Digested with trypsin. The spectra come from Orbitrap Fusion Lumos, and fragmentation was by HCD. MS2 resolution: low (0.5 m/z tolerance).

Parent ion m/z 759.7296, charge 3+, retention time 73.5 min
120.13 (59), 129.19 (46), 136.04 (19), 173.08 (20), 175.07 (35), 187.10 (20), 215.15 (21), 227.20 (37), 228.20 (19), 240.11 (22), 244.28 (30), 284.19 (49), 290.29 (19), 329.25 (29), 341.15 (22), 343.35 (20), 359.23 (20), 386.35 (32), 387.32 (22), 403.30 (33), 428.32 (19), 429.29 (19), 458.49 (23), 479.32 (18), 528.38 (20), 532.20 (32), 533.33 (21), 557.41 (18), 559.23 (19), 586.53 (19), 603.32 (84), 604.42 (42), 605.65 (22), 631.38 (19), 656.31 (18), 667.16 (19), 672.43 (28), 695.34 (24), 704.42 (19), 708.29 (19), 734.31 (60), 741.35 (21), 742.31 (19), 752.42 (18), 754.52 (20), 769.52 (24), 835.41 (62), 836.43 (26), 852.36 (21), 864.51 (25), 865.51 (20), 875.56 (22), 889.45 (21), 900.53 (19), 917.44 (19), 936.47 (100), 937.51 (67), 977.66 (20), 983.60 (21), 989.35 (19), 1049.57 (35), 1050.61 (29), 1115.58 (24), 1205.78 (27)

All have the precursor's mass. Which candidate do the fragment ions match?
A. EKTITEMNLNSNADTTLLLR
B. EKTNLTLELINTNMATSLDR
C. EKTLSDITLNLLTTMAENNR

EKTLSDITLNLLTTMAENNR, choice C. Looking at matched b and y ions, we get 4 for A, 7 for B and 13 for C.

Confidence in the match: 0.99
Labelled peaks:
- 175.07: y1
- 240.11: b2-H2O
- 341.15: b3-H2O
- 359.23: b3
- 403.30: y3
- 532.20: y4
- 603.32: y5
- 604.42: y5 13C
- 656.31: b6-H2O
- 695.34: y12²⁺
- 734.31: y6
- 769.52: b7-H2O
- 835.41: y7
- 836.43: y7 13C
- 864.51: b16-H2O²⁺
- 936.47: y8
- 937.51: y8 13C
- 983.60: b9-H2O
- 1049.57: y9
- 1050.61: y9 13C
- 1115.58: b10